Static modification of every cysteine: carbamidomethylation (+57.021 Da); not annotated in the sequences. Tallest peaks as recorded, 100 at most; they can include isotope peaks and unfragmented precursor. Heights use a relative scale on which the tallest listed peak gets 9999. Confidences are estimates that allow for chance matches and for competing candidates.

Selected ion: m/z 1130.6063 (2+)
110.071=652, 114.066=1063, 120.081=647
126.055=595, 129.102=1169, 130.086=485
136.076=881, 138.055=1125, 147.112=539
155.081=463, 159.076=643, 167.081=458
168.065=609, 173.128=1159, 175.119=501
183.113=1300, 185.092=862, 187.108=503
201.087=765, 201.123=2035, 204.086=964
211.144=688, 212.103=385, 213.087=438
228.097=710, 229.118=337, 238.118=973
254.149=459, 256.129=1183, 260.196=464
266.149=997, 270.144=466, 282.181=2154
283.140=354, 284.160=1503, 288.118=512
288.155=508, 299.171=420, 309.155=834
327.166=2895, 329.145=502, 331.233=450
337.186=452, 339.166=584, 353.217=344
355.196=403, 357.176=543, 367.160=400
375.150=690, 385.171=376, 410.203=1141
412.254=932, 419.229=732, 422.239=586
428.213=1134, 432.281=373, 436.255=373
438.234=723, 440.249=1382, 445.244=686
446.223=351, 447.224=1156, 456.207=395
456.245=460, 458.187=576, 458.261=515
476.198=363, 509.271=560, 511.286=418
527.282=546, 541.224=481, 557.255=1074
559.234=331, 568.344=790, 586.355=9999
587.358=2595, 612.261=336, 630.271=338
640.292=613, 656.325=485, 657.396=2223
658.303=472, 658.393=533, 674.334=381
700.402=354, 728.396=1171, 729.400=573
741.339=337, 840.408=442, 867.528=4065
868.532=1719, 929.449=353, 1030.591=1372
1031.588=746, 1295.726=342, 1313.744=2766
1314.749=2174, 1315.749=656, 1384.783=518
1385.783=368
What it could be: {"VTVSSAETTAPSVYPLAPGTALK": 0.99}
Modified residues: none
Calculated mass: 2259.1998 Da
Mass error: -0.8 ppm
Share of listed intensity explained: 69%
Bond coverage: 12 of 22
Precursor neutral mass: 2259.198 Da
Specificity: one end was not made by the enzyme
Residues the ladder does not order: V1-T2, V3-E7, P11-V13, P15-L16, P18-G19
Annotated peaks: 129.10 y1-H2O; 130.09 y1-NH3; 136.08 Imm-Y; 147.11 y1; 155.08 internal-PG; 159.08 internal-SA; 167.08 internal-PS-H2O; 173.13 a2; 183.11 b2-H2O; 185.09 internal-PS; 187.11 internal-VS; 201.09 internal-AE; 201.12 b2; 211.14 internal-PL; 238.12 internal-APS-H2O; 256.13 internal-APS; 260.20 y2; 266.15 internal-PSV-H2O; 270.14 internal-TAP; 282.18 b3-H2O; 284.16 internal-PSV; 288.12 internal-SAE; 288.16 internal-TVS; 327.17 internal-APGT; 331.23 y3; 355.20 internal-APSV; 357.18 internal-TAPS; 375.15 internal-SSAE; 432.28 y4; 436.26 internal-PLAPG; 440.25 internal-PGTAL; 445.24 internal-YPLA; 447.22 internal-PSVY; 456.25 b5-H2O; 527.28 b6-H2O; 568.34 y6-H2O; 586.36 y6; 587.36 y6 iso1; 656.33 b7-H2O; 657.40 y7; 658.39 y7 iso1; 674.33 b7; 867.53 y9; 868.53 y9 iso1; 929.45 b10-H2O; 1030.59 y10; 1031.59 y10 iso1; 1295.73 y13-H2O; 1313.74 y13; 1314.75 y13 iso1; 1315.75 y13 iso2; 1384.78 y14; 1385.78 y14 iso1

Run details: The origin of the sample is Rattus norvegicus. Conditions of this sample: method: nanoLC-MS/MS, data-dependent acquisition, label-free. Cleavage enzyme: trypsin.